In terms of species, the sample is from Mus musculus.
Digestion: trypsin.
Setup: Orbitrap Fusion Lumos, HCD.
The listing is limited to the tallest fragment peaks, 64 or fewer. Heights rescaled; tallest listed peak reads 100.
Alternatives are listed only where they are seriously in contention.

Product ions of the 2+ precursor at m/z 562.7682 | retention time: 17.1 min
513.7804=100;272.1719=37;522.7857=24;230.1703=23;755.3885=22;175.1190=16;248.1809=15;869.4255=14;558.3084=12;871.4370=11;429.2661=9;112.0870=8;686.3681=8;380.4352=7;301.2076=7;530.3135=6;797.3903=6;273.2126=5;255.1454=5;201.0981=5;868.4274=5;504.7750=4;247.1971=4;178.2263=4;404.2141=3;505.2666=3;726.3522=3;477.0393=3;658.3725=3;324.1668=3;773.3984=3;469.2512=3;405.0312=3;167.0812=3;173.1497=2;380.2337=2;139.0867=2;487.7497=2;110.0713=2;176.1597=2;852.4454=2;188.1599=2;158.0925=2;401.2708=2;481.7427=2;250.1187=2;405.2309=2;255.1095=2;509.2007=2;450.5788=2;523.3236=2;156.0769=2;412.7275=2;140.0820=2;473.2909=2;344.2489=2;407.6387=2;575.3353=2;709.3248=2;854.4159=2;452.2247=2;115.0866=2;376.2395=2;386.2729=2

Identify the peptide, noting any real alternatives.
(tmt)-AQEQS(ph)PR
Assignment confidence: 99%
Also possible: none close

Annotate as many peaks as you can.
mz,ion
112.0870,immonium R-NH3
158.0925,y1-NH3
175.1190,y1
230.1703,whole tag
255.1454,y2-NH3
272.1719,y2
273.2126,a1
301.2076,b1
401.2708,a2
429.2661,b2
469.2512,y4-H3PO4
513.7804,precursor-H3PO4++
530.3135,a3
558.3084,b3
658.3725,a4
686.3681,b4
726.3522,y6-H3PO4
755.3885,b5-H3PO4
852.4454,b6-H3PO4

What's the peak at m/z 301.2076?
m/z 301.2076 represents b1, namely the first residue (A), charge 1+.

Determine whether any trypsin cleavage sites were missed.
None.